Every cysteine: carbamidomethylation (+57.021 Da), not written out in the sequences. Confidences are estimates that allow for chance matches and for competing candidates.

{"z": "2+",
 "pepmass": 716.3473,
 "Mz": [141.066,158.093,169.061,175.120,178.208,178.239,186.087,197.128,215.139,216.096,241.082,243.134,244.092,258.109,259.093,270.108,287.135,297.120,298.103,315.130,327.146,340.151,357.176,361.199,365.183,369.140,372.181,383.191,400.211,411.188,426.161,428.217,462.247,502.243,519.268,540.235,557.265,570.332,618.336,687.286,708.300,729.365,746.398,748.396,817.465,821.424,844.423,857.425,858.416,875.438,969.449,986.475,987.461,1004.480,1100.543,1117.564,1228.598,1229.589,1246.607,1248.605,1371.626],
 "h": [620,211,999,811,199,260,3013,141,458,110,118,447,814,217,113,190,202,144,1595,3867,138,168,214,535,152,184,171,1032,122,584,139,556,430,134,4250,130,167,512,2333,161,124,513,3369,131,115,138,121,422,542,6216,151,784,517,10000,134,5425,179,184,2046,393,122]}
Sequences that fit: {"ANELEEQVGTWR": 0.99}
PTMs: none; Elemental formula: C61H94N18O22; Matched intensity: 90%; Measured neutral mass: 1430.680 Da; Residues the ladder does not order: A1-N2
Identified fragments: 175.120: y(1); 361.199: y(2); 462.247: y(3); 519.268: y(4); 618.336: y(5); 746.398: y(6); 875.438: y(7); 1004.480: y(8); 1117.564: y(9); 1246.607: y(10); 186.087: b(2); 315.130: b(3); 428.217: b(4); 502.243: y(4)-17; 729.365: y(6)-17; 857.425: y(7)-18; 858.416: y(7)-17; 986.475: y(8)-18; 987.461: y(8)-17; 1100.543: y(9)-17; 1228.598: y(10)-18; 1229.589: y(10)-17; 169.061: b(2)-17; 297.120: b(3)-18; 298.103: b(3)-17; 411.188: b(4)-17; 540.235: b(5)-17; 158.093: a(2); 287.135: a(3); 215.139: int EL-28; 216.096: int NE-28; 241.082: int EE-18; 243.134: int EL; 244.092: int NE; 258.109: int EQ; 259.093: int EE; 357.176: int NEL

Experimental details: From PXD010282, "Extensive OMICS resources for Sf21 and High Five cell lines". Organisms in this study: Spodoptera frugiperda and Trichoplusia ni. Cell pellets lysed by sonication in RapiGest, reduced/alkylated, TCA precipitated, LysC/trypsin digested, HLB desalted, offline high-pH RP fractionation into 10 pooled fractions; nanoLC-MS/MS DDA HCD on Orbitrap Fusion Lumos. Experimental condition: strain: High Five; material: cells; extract: tryptic peptides, high pH reversed-phase prefractionated; method: MaxQuant Andromeda peak list, HCD FTMS. Digestion was done with trypsin. Peaks come from MaxQuant's processed lists, in which most multiply charged fragments are given as 1+.